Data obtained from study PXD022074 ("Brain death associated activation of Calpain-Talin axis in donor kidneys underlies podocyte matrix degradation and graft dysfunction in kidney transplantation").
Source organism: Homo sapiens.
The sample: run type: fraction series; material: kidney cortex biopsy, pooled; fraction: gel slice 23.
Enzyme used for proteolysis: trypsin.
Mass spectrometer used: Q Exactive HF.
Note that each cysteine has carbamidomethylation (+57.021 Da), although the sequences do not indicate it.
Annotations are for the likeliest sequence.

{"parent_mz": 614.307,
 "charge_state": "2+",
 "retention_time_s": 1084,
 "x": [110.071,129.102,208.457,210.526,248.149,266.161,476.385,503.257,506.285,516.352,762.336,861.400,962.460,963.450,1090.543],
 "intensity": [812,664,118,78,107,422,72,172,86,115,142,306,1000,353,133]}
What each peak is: y4 = 503.26, y7 +GSD = 762.34, y8 +V = 861.40, y9 +T = 962.46, y10 +K = 1090.54, b2 +HK = 266.16, b2-H2O = 248.15, Imm-H = 110.07
Top candidate: HKTVGSDEAQR, probability 99%
Formula: C49H82N18O19 | Explained intensity: 68% | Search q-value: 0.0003 | Observed mass: 1226.599 Da